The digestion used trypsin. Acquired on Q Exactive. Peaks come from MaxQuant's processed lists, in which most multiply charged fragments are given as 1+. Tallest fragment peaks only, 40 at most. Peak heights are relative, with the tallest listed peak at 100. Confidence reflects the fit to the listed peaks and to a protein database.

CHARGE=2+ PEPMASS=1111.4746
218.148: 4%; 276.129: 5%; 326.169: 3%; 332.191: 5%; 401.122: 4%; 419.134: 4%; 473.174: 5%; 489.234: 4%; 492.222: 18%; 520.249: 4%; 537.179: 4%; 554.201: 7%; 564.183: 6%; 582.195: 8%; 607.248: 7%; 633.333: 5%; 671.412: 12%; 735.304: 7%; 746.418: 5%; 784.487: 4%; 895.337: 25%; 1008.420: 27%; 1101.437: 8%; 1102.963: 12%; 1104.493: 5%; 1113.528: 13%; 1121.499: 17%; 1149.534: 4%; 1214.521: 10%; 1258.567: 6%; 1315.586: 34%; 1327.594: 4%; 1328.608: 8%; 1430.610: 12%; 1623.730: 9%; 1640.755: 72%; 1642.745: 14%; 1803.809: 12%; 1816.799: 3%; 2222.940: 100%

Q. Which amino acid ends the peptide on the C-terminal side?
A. Residue: lysine (K).

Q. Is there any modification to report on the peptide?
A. Modified: yes (carbamidomethylation on C5, carbamidomethylation on C14 and carbamidomethylation on C17).

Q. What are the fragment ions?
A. 218.15: y2 +AK; 332.19: y3 +N; 492.22: y4 +C[Carbamidomethyl]; 607.25: y5 +D; 735.30: y6 +Q; 895.34: y7 +C[Carbamidomethyl]; 1008.42: y8 +L; 1121.50: y9 +L; 1258.57: y10 +H; 1315.59: y11 +G; 1430.61: y12 +D; 1640.76: y14 +PL; 1803.81: y15 +Y; 419.13: b5; 582.20: b6 +Y; 1101.44: b11; 1214.52: b12 +L; 1327.59: b13 +L; 1623.73: y14-NH3; 401.12: b5-H2O; 564.18: b6-H2O; 554.20: a6; 1102.96: precursor-NH3(2+); 326.17: int PLD; 489.23: int YPLD; 520.25: int PLDGH; 633.33: int PLDGHL

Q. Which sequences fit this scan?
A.
* GGSGC[Carbamidomethyl]YPLDGHLLC[Carbamidomethyl]QDC[Carbamidomethyl]NAK	very high

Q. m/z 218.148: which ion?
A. m/z 218.148 is y2: the last 2 residues (AK), charge 1+.

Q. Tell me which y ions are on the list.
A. y2, y3, y4, y5, y6, y7, y8, y9, y10, y11, y12, y14 and y15.